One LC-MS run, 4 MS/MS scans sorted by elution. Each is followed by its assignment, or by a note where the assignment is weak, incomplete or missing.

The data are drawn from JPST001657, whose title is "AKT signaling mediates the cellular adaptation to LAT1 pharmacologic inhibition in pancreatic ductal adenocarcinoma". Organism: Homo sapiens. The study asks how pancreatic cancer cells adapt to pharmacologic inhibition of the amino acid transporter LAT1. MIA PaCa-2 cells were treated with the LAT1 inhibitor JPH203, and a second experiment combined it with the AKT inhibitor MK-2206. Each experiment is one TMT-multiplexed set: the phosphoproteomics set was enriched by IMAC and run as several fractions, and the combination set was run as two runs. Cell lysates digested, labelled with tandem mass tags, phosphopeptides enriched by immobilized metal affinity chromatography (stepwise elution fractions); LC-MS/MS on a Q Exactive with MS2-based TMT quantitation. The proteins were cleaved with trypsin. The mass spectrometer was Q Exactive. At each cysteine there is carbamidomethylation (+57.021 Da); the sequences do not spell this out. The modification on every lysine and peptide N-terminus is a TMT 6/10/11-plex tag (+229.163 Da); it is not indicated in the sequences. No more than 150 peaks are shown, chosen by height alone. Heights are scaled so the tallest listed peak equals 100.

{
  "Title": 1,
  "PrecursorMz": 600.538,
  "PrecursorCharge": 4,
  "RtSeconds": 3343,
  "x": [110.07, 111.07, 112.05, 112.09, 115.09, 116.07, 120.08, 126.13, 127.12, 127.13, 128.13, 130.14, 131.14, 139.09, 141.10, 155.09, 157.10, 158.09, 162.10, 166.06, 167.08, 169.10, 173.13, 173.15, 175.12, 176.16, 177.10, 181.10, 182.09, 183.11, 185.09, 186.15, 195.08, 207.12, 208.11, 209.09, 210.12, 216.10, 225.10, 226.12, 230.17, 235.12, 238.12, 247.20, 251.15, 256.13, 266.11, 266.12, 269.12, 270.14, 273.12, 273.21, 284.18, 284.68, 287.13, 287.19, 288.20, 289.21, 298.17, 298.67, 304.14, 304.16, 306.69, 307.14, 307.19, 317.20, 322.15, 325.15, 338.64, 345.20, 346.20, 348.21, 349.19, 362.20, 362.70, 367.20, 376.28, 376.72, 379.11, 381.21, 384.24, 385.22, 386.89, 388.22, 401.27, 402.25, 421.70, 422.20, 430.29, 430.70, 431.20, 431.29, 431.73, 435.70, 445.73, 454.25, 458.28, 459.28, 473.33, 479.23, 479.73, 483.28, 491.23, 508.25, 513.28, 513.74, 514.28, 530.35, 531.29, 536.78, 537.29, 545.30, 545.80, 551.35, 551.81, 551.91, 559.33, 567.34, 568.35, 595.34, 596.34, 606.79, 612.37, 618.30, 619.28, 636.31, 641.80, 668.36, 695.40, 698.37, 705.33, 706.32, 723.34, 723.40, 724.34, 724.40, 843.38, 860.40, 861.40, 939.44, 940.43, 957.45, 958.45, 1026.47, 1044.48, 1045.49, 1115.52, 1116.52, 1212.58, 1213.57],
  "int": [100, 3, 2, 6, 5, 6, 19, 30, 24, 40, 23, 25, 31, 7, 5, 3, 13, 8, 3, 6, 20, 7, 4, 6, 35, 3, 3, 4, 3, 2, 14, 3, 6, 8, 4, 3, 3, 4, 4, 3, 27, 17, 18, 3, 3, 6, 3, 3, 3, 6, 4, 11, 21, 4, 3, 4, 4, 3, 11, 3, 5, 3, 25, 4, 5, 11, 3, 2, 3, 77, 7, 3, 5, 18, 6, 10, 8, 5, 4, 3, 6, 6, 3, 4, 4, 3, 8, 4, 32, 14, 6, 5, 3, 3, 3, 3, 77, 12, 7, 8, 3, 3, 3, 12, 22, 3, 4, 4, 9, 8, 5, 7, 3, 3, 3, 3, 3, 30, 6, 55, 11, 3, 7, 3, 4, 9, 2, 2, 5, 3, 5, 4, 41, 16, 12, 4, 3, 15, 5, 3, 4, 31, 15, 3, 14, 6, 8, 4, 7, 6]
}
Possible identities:
* DLHQPSLS[+79.9663]PASPHSQGFER - 0.70
* DLHQPS[+79.9663]LSPASPHSQGFER - 0.25
Organism: Homo sapiens
Assigned peaks under the best match:
m/z 110.07: imm. H
m/z 111.07: imm. H+i
m/z 112.09: imm. R-NH3
m/z 120.08: imm. F
m/z 126.13: tag reporter
m/z 127.12: tag reporter
m/z 127.13: tag reporter
m/z 128.13: tag reporter
m/z 130.14: tag reporter
m/z 131.14: tag reporter
m/z 141.10: int(PA-CO)
m/z 157.10: int(PS-CO)
m/z 158.09: y_1-NH3
m/z 167.08: int(PS-H2O)
m/z 169.10: int(PA)
m/z 175.12: y_1
m/z 185.09: int(PS)
m/z 207.12: int(PH-CO)
m/z 216.10: int(SQ)
m/z 225.10: int(HS)
m/z 226.12: y_3²⁺
m/z 230.17: intact tag
m/z 235.12: int(PH)
m/z 238.12: int(PAS-H2O)
m/z 251.15: int(LH)
m/z 256.13: int(PAS)
m/z 266.12: int(HQ)
m/z 273.12: int(SQG)
m/z 287.13: y_2-NH3
m/z 298.17: b_3²⁺
m/z 298.67: b_3²⁺+i
m/z 304.14: int(SPH-H2O)
m/z 304.16: y_2
m/z 317.20: a_1
m/z 322.15: int(SPH)
m/z 345.20: b_1
m/z 346.20: b_1+i
m/z 362.20: b_4²⁺
m/z 362.70: b_4²⁺+i
m/z 421.70: y_7-H2O²⁺
m/z 422.20: y_7-H2O²⁺+i
m/z 430.29: a_2
m/z 430.70: y_7²⁺
m/z 431.20: y_7²⁺+i
m/z 431.29: a_2+i
m/z 445.73: b_6-NH3²⁺
m/z 454.25: b_6²⁺
m/z 458.28: b_2
m/z 459.28: b_2+i
m/z 479.23: y_8²⁺
m/z 479.73: y_8²⁺+i
m/z 491.23: y_4-NH3
m/z 508.25: y_4
m/z 513.74: y_9-H2O²⁺
m/z 545.30: b_8-H3PO4²⁺
m/z 545.80: b_8-H3PO4²⁺+i
m/z 567.34: a_3
m/z 568.35: a_3+i
m/z 595.34: b_3
m/z 596.34: b_3+i
m/z 606.79: y_11²⁺
m/z 618.30: y_5-H2O
m/z 619.28: y_5-NH3
m/z 636.31: y_5
m/z 695.40: a_4
m/z 705.33: y_6-H2O
m/z 706.32: y_6-NH3
m/z 723.34: y_6
m/z 723.40: b_4
m/z 724.34: y_6+i
m/z 724.40: b_4+i
m/z 843.38: y_7-NH3
m/z 860.40: y_7
m/z 861.40: y_7+i
m/z 939.44: y_8-H2O
m/z 940.43: y_8-NH3
m/z 957.45: y_8
m/z 958.45: y_8+i
m/z 1026.47: y_9-H2O
m/z 1044.48: y_9
m/z 1045.49: y_9+i
m/z 1115.52: y_10
m/z 1116.52: y_10+i
m/z 1212.58: y_11
m/z 1213.57: y_11+i

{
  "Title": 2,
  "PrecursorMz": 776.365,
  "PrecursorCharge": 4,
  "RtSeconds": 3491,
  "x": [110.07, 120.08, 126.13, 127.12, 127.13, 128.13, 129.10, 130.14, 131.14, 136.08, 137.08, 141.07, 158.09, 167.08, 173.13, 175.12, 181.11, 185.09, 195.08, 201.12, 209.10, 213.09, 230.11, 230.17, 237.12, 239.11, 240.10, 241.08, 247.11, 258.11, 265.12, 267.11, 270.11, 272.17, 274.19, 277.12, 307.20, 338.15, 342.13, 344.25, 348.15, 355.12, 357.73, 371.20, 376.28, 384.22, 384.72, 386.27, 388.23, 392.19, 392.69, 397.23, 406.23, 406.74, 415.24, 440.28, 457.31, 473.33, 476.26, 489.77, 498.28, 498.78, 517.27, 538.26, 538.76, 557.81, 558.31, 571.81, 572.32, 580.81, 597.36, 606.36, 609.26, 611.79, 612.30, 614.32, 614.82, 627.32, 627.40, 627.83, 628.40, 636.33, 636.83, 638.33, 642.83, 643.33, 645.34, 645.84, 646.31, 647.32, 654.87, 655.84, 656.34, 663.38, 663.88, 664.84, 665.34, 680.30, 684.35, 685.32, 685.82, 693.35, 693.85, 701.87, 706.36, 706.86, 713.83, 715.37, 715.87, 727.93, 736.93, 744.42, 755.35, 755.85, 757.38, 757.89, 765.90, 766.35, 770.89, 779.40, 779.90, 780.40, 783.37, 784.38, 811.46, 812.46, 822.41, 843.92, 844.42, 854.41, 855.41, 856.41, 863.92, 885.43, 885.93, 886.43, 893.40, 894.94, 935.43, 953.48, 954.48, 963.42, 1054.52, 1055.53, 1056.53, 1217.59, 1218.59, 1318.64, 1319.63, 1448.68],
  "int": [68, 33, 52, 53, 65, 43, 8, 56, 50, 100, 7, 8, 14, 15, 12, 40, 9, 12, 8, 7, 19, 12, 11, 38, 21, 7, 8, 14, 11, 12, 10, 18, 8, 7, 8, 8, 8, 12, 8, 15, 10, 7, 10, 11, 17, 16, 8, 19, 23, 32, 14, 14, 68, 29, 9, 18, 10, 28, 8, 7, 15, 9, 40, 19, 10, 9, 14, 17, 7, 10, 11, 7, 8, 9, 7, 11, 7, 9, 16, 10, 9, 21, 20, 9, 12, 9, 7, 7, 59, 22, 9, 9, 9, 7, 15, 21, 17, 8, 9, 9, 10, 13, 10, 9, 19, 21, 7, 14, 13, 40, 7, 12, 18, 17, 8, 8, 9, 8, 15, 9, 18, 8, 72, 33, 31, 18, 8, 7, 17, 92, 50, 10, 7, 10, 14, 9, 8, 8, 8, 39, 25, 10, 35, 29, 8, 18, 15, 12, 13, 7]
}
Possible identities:
* RAPSTS[+79.9663]PSFEGTQETYTVAHEENVR - 0.35
* RAPS[+79.9663]TSPSFEGTQETYTVAHEENVR - 0.30
* RAPST[+79.9663]SPSFEGTQETYTVAHEENVR - 0.30
Organism: Homo sapiens
Assigned peaks under the best match:
m/z 110.07: imm. H
m/z 120.08: imm. F
m/z 126.13: tag reporter
m/z 127.12: tag reporter
m/z 127.13: tag reporter
m/z 128.13: tag reporter
m/z 130.14: tag reporter
m/z 131.14: tag reporter
m/z 136.08: imm. Y
m/z 137.08: imm. Y+i
m/z 158.09: y_1-NH3
m/z 167.08: int(PS-H2O)
m/z 173.13: int(TV-CO)
m/z 175.12: y_1
m/z 181.11: int(AH-CO)
m/z 185.09: int(PS)
m/z 201.12: int(TV)
m/z 209.10: int(AH)
m/z 230.11: int(TQ)
m/z 230.17: intact tag
m/z 237.12: int(TY-CO)
m/z 239.11: int(HE-CO)
m/z 240.10: int(QE-H2O)
m/z 247.11: int(TY-H2O)
m/z 258.11: int(QE)
m/z 265.12: int(TY)
m/z 267.11: int(HE)
m/z 274.19: y_2
m/z 277.12: int(FE)
m/z 338.15: int(AHE)
m/z 371.20: y_3-NH3
m/z 386.27: b_1
m/z 388.23: y_3
m/z 392.19: y_6²⁺
m/z 392.69: y_6²⁺+i
m/z 406.23: b_6-H3PO4²⁺
m/z 406.74: b_6-H3PO4²⁺+i
m/z 440.28: b_2-NH3
m/z 457.31: b_2
m/z 498.28: b_8-H3PO4²⁺
m/z 498.78: b_8-H3PO4²⁺+i
m/z 517.27: y_4
m/z 538.26: b_8-H2O²⁺
m/z 538.76: b_8-H2O²⁺+i
m/z 571.81: b_9-H3PO4²⁺
m/z 572.32: b_9-H3PO4²⁺+i
m/z 611.79: b_9-H2O²⁺
m/z 612.30: b_9-H2O²⁺+i
m/z 636.33: b_10-H3PO4²⁺
m/z 636.83: b_10-H3PO4²⁺+i
m/z 646.31: y_5
m/z 647.32: y_5+i
m/z 664.84: b_11-H3PO4²⁺
m/z 665.34: b_11-H3PO4²⁺+i
m/z 685.32: b_10²⁺
m/z 685.82: b_10²⁺+i
m/z 713.83: b_11²⁺
m/z 715.37: b_12-H3PO4²⁺
m/z 715.87: b_12-H3PO4²⁺+i
m/z 755.35: b_12-H2O²⁺
m/z 755.85: b_12-H2O²⁺+i
m/z 766.35: y_6-NH3
m/z 779.40: b_13-H3PO4²⁺
m/z 783.37: y_6
m/z 784.38: y_6+i
m/z 811.46: b_6-H3PO4
m/z 812.46: b_6-H3PO4+i
m/z 843.92: b_14-H3PO4²⁺
m/z 854.41: y_7
m/z 855.41: y_7+i
m/z 856.41: y_7+2i
m/z 953.48: y_8
m/z 954.48: y_8+i
m/z 1054.52: y_9
m/z 1055.53: y_9+i
m/z 1056.53: y_9+2i
m/z 1217.59: y_10
m/z 1218.59: y_10+i
m/z 1318.64: y_11
m/z 1319.63: y_11+i

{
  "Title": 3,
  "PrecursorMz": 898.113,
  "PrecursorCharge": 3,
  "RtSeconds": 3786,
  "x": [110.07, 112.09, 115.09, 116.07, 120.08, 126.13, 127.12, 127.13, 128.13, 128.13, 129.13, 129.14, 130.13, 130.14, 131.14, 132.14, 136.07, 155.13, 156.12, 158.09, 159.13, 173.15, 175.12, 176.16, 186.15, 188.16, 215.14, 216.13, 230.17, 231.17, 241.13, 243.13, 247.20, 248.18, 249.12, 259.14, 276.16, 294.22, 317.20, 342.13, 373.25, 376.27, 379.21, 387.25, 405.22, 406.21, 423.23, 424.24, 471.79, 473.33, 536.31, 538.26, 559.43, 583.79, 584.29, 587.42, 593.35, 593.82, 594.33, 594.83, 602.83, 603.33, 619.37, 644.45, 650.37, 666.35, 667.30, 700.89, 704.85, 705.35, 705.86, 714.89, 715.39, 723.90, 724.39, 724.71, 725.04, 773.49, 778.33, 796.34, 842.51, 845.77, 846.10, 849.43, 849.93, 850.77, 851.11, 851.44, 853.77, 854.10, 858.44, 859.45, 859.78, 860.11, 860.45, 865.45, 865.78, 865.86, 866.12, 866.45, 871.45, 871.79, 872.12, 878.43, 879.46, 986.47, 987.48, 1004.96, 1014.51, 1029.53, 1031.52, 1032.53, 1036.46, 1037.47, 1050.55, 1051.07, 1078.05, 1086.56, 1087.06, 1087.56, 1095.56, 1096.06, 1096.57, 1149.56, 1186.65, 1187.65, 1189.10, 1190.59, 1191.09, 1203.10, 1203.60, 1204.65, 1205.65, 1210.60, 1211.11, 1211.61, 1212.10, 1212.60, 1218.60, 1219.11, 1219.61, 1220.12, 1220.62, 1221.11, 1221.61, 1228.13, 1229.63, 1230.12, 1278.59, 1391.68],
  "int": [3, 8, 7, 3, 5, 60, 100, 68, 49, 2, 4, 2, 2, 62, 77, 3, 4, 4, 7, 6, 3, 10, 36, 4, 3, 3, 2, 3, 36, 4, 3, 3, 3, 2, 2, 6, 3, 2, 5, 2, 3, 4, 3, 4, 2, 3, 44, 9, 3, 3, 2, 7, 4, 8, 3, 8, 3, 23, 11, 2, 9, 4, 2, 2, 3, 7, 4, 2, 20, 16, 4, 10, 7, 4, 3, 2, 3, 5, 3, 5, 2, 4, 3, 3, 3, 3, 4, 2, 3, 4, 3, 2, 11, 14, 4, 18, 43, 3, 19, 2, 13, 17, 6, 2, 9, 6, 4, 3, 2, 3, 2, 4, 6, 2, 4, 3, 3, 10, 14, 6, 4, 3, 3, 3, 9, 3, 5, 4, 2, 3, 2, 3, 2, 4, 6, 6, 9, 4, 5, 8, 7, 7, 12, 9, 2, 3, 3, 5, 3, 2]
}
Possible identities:
* KGES[+79.9663]QTDIEITREEDFTR - 0.65
* KGESQT[+79.9663]DIEITREEDFTR - 0.30
Organism: Homo sapiens
Assigned peaks under the best match:
m/z 112.09: imm. R-NH3
m/z 120.08: imm. F
m/z 126.13: tag reporter
m/z 127.12: tag reporter
m/z 127.13: tag reporter
m/z 128.13: tag reporter
m/z 128.13: tag reporter
m/z 129.13: tag reporter
m/z 129.14: tag reporter
m/z 130.13: tag reporter
m/z 130.14: tag reporter
m/z 131.14: tag reporter
m/z 132.14: tag reporter+i
m/z 158.09: y_1-NH3
m/z 175.12: y_1
m/z 215.14: int(IT)
m/z 230.17: intact tag
m/z 231.17: intact tag+i
m/z 243.13: int(IE)
m/z 249.12: int(FT)
m/z 259.14: y_2-NH3
m/z 276.16: y_2
m/z 294.22: b_1²⁺
m/z 387.25: b_3²⁺
m/z 405.22: y_3-H2O
m/z 406.21: y_3-NH3
m/z 423.23: y_3
m/z 424.24: y_3+i
m/z 536.31: b_6-H3PO4²⁺
m/z 538.26: y_4
m/z 559.43: a_1
m/z 583.79: y_9²⁺
m/z 584.29: y_9²⁺+i
m/z 587.42: b_1
m/z 593.82: b_7-H3PO4²⁺
m/z 594.33: b_7-H3PO4²⁺+i
m/z 594.83: b_7-H3PO4²⁺+2i
m/z 644.45: b_2
m/z 650.37: b_8-H3PO4²⁺
m/z 667.30: y_5
m/z 704.85: y_11²⁺
m/z 705.35: y_11²⁺+i
m/z 705.86: y_11²⁺+2i
m/z 714.89: b_9-H3PO4²⁺
m/z 715.39: b_9-H3PO4²⁺+i
m/z 773.49: b_3
m/z 778.33: y_6-H2O
m/z 796.34: y_6
m/z 842.51: b_4-H3PO4
m/z 865.45: precursor-H3PO4³⁺
m/z 865.78: precursor-H3PO4³⁺+i
m/z 866.12: precursor-H3PO4³⁺+2i
m/z 866.45: precursor-H3PO4³⁺+3i
m/z 1036.46: y_8-NH3
m/z 1037.47: y_8-NH3+i
m/z 1086.56: b_15-H3PO4²⁺
m/z 1087.06: b_15-H3PO4²⁺+i
m/z 1087.56: b_15-H3PO4²⁺+2i
m/z 1186.65: b_7-H3PO4
m/z 1187.65: b_7-H3PO4+i
m/z 1278.59: y_10-NH3
m/z 1391.68: y_11-NH3

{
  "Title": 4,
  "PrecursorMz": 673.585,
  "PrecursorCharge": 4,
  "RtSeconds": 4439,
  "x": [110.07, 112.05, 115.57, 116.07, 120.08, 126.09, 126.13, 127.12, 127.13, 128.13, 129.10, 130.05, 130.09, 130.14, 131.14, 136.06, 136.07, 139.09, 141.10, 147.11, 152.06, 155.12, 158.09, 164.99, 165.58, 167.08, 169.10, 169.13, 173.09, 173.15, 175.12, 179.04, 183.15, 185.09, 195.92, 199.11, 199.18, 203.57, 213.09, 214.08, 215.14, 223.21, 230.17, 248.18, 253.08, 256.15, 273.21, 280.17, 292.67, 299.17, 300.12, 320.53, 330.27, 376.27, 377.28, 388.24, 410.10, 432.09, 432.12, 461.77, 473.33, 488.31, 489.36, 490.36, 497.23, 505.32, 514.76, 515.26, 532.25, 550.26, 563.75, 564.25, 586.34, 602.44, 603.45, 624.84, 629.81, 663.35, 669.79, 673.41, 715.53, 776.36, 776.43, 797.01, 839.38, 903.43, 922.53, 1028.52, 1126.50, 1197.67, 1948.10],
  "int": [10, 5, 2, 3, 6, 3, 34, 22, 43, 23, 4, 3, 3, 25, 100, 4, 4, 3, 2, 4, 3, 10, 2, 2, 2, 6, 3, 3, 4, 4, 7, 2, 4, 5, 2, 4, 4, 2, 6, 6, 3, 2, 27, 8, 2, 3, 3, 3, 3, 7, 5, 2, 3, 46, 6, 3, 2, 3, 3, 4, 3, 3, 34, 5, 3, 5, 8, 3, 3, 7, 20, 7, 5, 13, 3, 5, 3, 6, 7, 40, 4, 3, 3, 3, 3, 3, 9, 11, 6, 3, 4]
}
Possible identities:
* ERS[+79.9663]ESLDPDSSM[+15.9949]DTTLILK - 0.70
* ERSES[+79.9663]LDPDSSM[+15.9949]DTTLILK - 0.20
Organism: Homo sapiens
Assigned peaks under the best match:
m/z 126.13: tag reporter
m/z 127.12: tag reporter
m/z 127.13: tag reporter
m/z 128.13: tag reporter
m/z 130.14: tag reporter
m/z 131.14: tag reporter
m/z 230.17: intact tag
m/z 292.67: b_3-H3PO4²⁺
m/z 300.12: int(PDS)
m/z 376.27: y_1
m/z 377.28: y_1+i
m/z 489.36: y_2
m/z 490.36: y_2+i
m/z 497.23: b_6-H2O²⁺
m/z 514.76: b_7-H3PO4²⁺
m/z 515.26: b_7-H3PO4²⁺+i
m/z 563.75: b_7²⁺
m/z 564.25: b_7²⁺+i
m/z 602.44: y_3
m/z 603.45: y_3+i
m/z 669.79: b_9²⁺
m/z 715.53: y_4
m/z 1028.52: b_7-H3PO4
m/z 1126.50: b_7